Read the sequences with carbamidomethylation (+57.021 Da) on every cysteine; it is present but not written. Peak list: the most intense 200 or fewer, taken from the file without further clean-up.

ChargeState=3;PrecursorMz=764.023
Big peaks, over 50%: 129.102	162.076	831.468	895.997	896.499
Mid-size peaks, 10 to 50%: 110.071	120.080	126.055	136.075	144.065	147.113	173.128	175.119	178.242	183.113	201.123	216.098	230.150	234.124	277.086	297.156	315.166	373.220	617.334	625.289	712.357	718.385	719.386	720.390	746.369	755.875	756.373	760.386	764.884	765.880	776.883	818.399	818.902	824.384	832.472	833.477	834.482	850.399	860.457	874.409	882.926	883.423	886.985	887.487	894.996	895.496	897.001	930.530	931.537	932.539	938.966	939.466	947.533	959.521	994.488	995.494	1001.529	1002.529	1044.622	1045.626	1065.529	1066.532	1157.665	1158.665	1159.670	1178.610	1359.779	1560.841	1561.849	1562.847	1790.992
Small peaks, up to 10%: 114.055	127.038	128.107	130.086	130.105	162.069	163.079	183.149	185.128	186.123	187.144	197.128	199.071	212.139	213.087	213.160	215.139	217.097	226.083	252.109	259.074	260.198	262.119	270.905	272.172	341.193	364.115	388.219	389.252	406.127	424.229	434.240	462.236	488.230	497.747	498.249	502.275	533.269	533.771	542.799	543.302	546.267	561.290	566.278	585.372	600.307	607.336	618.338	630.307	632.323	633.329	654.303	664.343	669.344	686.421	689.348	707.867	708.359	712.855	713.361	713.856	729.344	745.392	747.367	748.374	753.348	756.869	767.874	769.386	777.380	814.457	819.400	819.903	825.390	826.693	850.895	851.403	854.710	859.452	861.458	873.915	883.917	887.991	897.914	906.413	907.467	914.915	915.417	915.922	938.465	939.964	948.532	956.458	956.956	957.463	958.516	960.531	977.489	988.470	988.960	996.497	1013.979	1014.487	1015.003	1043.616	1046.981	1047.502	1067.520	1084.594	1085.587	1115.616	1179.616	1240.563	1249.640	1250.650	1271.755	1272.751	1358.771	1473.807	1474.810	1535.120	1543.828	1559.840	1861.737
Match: VTNFEM[Oxidation]ESSALAGLAQHM[Oxidation]GHK
Certainty: high
Modified residues: oxidation on M6 and oxidation on M18 | Calculated mass: 2289.0518 Da | Matched intensity: 29% | Bond coverage: 16 of 20 | Measured neutral mass: 2289.047 Da
Explained peaks: 110.071 = Imm-H, 120.080 = Imm-F, 129.102 = y1-H2O, 130.086 = y1-NH3, 130.105 = y1-H2O M+1, 147.113 = y1, 173.128 = a2, 183.113 = b2-H2O, 201.123 = b2, 297.156 = b3-H2O, 315.166 = b3, 341.193 = y3, 364.115 = internal M[Oxidation]ES, 406.127 = internal EM[Oxidation]E, 424.229 = y4-CH4SO, 434.240 = a4, 462.236 = b4, 488.230 = y4, 497.747 = y9 2+, 498.249 = y9 2+ M+1, 533.269 = y10 2+, 533.771 = y10 2+ M+1, 561.290 = y5-CH4SO, 625.289 = y5, 689.348 = y6-CH4SO, 712.357 = y14 2+, 712.855 = y14 2+ M+1, 713.361 = y14 2+ M+2, 713.856 = y14 2+ M+3, 753.348 = y6, 760.386 = y7-CH4SO, 767.874 = y15-H2O 2+, 776.883 = y15 2+, 777.380 = y15 2+ M+1, 818.399 = y16-CH4SO 2+, 818.902 = y16-CH4SO 2+ M+1, 819.400 = y16-CH4SO 2+ M+2, 819.903 = y16-CH4SO 2+ M+3, 824.384 = y7, 825.390 = y7 M+1, 850.399 = y16 2+, 850.895 = y16 2+ M+1, 851.403 = y16 2+ M+2, 882.926 = y17-CH4SO 2+, 883.423 = y17-CH4SO 2+ M+1, 906.413 = y17-NH3 2+, 914.915 = y17 2+, 915.417 = y17 2+ M+1, 915.922 = y17 2+ M+2, 994.488 = y9, 995.494 = y9 M+1, 996.497 = y9 M+2, 1001.529 = y10-CH4SO, 1002.529 = y10-CH4SO M+1, 1065.529 = y10, 1066.532 = y10 M+1, 1178.610 = y11, 1179.616 = y11 M+1, 1249.640 = y12, 1250.650 = y12 M+1

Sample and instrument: Sample source (organism): Prevotella intermedia ATCC 25611 = DSM 20706. Experimental condition: strain: ATCC 25611; medium: brain-heart infusion and tryptic soy broth with hemin, vitamin K and cysteine; time: 24 h growth. Digestion: trypsin. The measurements were made on Orbitrap Fusion Lumos.